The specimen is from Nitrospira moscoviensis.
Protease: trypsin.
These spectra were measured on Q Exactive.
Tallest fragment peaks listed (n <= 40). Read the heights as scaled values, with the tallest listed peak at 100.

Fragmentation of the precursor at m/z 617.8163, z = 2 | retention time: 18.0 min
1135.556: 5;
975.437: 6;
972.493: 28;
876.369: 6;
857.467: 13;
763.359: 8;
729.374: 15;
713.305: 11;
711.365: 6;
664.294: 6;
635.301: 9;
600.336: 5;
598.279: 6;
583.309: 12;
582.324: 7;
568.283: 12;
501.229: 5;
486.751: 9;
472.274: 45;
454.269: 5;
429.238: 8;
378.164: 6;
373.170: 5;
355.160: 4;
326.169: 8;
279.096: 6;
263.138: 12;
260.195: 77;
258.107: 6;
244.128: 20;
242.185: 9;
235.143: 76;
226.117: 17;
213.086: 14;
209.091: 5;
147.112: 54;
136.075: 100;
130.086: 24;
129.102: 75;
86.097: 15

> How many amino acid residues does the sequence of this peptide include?
Residues: 10.

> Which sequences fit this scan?
VYDKEQPDLK
ID confidence: 99%
Other contenders: none

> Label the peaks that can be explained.
86.097 immonium L/I; 129.102 y1-H2O; 130.086 y1-NH3; 136.075 immonium Y; 147.112 y1; 213.086 internal PD; 226.117 internal QP; 235.143 a2; 242.185 y2-H2O; 244.128 internal DK; 258.107 internal EQ; 260.195 y2; 263.138 b2; 279.096 internal YD; 326.169 internal PDL; 355.160 internal EQP; 373.170 internal DKE; 378.164 b3; 429.238 y7^2+; 454.269 y4-H2O; 472.274 y4; 486.751 y8^2+; 501.229 internal DKEQ; 568.283 y9^2+; 582.324 y5-H2O; 583.309 y5-NH3; 600.336 y5; 635.301 b5; 711.365 y6-H2O; 729.374 y6; 763.359 b6; 857.467 y7; 972.493 y8; 975.437 b8; 1135.556 y9

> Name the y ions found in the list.
y1, y2, y4, y5, y6, y7, y8 and y9.

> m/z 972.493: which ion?
Peak at m/z 972.493, assigned y8: the last 8 residues (DKEQPDLK), charge 1+.

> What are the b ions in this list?
b2, b3, b5, b6 and b8.

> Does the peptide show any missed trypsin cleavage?
Yes, 1: after K4.